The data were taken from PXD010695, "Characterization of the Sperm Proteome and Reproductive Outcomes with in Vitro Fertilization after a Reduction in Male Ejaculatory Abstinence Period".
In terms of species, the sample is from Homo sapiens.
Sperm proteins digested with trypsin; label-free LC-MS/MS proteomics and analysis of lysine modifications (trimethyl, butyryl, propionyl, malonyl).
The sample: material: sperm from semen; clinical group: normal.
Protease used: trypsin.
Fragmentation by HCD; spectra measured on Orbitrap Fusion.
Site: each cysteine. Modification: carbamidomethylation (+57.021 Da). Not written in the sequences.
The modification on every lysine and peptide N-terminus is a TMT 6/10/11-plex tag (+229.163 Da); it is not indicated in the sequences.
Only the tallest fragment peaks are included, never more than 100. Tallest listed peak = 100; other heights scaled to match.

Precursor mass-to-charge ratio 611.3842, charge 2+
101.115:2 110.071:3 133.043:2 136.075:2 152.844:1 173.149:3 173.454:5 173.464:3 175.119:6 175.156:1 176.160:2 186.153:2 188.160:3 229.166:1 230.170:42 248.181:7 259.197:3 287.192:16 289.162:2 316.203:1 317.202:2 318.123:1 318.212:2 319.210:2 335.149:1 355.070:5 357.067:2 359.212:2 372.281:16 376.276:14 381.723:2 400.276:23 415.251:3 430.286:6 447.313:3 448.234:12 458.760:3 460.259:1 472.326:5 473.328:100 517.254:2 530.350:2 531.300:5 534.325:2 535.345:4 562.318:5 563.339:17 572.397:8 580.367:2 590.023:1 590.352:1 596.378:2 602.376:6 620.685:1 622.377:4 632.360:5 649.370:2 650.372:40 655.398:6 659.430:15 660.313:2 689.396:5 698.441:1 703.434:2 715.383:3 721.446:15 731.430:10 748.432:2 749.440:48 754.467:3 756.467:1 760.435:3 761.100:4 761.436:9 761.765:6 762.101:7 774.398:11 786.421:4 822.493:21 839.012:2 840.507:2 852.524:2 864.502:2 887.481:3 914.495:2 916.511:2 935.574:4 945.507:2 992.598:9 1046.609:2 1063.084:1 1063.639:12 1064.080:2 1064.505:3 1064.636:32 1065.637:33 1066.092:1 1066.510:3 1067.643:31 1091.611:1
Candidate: GIYSVPK [firm]
Modified residues: only the fixed ones
Precursor mass error: +0.3 ppm
Explained intensity: 55%
Bond coverage: 6 of 6
Protein match: Stabilizer of axonemal microtubules 3 (SAXO3, A0A1B0GTJ6)
Protein positions: 311-317
Protein's organism: Homo sapiens
Order taken from the database: none
Marked peaks: 136.075 -> immonium Y, 230.170 -> tag ion, 259.197 -> a1, 287.192 -> b1, 372.281 -> a2, 376.276 -> y1, 400.276 -> b2, 473.328 -> y2, 535.345 -> a3, 563.339 -> b3, 572.397 -> y3, 602.376 -> prec-H2O^2, 622.377 -> a4, 632.360 -> b4-H2O, 650.372 -> b4, 659.430 -> y4, 721.446 -> a5, 731.430 -> b5-H2O, 749.440 -> b5, 822.493 -> y5, 935.574 -> y6